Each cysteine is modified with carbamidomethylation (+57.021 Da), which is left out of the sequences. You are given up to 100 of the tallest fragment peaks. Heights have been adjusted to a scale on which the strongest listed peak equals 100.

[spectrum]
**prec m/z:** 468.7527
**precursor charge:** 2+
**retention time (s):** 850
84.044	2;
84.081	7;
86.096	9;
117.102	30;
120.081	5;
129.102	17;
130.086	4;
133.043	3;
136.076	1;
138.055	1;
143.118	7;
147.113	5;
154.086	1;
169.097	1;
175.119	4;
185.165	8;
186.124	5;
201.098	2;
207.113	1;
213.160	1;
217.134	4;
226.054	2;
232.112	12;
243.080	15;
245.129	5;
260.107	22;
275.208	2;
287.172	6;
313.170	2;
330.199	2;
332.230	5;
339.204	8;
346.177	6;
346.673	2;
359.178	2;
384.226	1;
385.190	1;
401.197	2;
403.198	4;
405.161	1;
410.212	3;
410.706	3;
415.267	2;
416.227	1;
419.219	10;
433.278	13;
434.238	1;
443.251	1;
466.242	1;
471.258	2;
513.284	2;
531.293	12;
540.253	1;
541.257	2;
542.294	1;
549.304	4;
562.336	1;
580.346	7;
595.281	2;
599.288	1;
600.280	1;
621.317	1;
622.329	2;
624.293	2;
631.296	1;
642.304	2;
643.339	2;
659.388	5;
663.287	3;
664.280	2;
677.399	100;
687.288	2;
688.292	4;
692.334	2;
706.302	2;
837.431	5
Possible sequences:
1) VCPFTGKK [0.99]
PTMs: only the fixed ones; Formula: C42H69N11O11S; Calculated mass: 935.4899 Da; Intensity explained: 67%; Precursor neutral mass: 935.491 Da; Order taken from the database: none
Peak annotations: 84.08 K-NH3 immonium, 120.08 F immonium, 129.10 y1-H2O+, 130.09 y1-NH3+, 133.04 C(cam) immonium, 147.11 y1+, 186.12 internal GK, 217.13 internal PF-CO, 232.11 a2+, 245.13 internal PF, 260.11 b2+, 275.21 y2+, 287.17 internal TGK, 330.20 y6-H2O++, 332.23 y3+, 339.20 y6++, 346.18 internal PFT, 403.20 internal PFTG, 405.16 internal CPF, 410.21 y7-H2O++, 410.71 y7-NH3++, 415.27 y4-H2O+, 419.22 y7++, 433.28 y4+, 434.24 internal FTGK, 531.29 internal PFTGK, 562.34 y5-H2O+, 580.35 y5+, 659.39 y6-H2O+, 677.40 y6+, 837.43 y7+

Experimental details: The sample was prepared from Lathyrus oleraceus. The study asks how lipids move from the chloroplast envelope to the thylakoid membrane, testing for direct membrane contacts. Pea chloroplast membranes were split into inner envelope and thylakoid fractions and then separated on continuous sucrose gradients. Serial gradient fractions were profiled by proteomics to find proteins enriched in an intermediate-density membrane population. The sample: material: chloroplast membrane fraction; extract: sucrose gradient membrane fraction, in-gel tryptic digest. Digest: trypsin. Measured on Orbitrap Eclipse.